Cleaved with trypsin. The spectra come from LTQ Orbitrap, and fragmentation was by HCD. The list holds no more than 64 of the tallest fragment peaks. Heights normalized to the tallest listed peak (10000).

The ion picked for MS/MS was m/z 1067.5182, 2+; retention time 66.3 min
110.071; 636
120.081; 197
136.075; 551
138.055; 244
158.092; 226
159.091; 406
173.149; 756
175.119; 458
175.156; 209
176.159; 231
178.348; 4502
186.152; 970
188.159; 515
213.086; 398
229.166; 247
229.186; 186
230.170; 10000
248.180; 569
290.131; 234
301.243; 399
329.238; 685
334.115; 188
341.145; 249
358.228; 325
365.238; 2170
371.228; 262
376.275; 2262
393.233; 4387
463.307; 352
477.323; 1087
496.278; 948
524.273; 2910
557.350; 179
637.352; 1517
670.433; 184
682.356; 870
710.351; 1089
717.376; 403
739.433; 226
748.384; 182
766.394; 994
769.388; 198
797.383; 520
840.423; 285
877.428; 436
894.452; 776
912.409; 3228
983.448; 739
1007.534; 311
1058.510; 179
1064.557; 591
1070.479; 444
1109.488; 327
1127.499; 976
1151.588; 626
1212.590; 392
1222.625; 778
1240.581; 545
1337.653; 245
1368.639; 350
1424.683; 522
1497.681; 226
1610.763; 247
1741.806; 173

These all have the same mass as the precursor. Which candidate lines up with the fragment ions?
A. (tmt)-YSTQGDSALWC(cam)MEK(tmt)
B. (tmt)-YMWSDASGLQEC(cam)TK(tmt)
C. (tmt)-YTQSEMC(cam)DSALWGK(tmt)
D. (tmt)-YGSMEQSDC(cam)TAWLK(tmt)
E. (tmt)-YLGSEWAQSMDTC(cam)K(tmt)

The peptide is (tmt)-YMWSDASGLQEC(cam)TK(tmt) (B).

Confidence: near certain, 99%
Annotation:
136.075 imm. Y
159.091 imm. W
230.170 whole tag
365.238 a1
376.275 y1
393.233 b1
477.323 y2
496.278 a2
524.273 b2
637.352 y3
682.356 a3
710.351 b3
748.384 y4-H2O
766.394 y4
769.388 a4
797.383 b4
877.428 y5-NH3
894.452 y5
912.409 b5
983.448 b6
1007.534 y6
1058.510 parent-H2O^2
1064.557 y7
1070.479 b7
1109.488 b8-H2O
1127.499 b8
1151.588 y8
1212.590 a9
1222.625 y9
1240.581 b9
1337.653 y10
1368.639 b10
1424.683 y11
1497.681 b11
1610.763 y12
1741.806 y13